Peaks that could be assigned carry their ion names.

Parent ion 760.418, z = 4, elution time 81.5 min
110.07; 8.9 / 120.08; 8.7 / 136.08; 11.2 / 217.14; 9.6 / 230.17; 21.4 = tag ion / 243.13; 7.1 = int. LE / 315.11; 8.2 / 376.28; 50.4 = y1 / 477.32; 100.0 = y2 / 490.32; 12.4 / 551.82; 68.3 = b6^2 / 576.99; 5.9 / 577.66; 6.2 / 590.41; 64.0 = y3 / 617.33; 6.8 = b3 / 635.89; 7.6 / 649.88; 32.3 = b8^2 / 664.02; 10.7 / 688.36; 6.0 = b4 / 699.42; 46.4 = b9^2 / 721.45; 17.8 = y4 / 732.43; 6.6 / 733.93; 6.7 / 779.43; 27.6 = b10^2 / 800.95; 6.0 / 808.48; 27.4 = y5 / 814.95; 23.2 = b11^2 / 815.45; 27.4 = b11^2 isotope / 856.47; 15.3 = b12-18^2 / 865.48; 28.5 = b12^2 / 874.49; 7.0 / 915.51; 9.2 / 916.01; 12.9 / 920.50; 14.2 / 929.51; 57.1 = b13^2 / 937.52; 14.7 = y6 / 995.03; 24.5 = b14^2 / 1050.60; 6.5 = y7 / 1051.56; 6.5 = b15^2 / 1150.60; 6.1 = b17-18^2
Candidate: (tmt)-C(cam)NLAGK(tmt)PVVC(cam)ATQMLESMITK(tmt) - 99%
PTMs: a TMT 6/10/11-plex tag on the N-terminus, carbamidomethylation on C1, a TMT 6/10/11-plex tag on K6, carbamidomethylation on C10 and a TMT 6/10/11-plex tag on K21
Chemical formula: C122[13C]12H231N30[15N]3O37S4
Intensity explained: 82%
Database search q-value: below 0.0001
Protein match: Pyruvate kinase PKLR (Pklr, P53657)
Position in protein: 360-380
Protein's organism: Mus musculus
Order not shown by the fragments: C1-L3, G5-K6, P7-V8

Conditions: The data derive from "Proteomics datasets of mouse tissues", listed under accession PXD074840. The sample material stems from Mus musculus. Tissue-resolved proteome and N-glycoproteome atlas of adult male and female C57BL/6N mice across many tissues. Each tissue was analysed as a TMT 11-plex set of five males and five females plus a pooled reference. Recorded for this sample: strain: C57BL/6N; sex: male and female mixed in TMT set. Cleaved with trypsin. The fragmentation method was HCD, and the measurements were made on Orbitrap Exploris 240.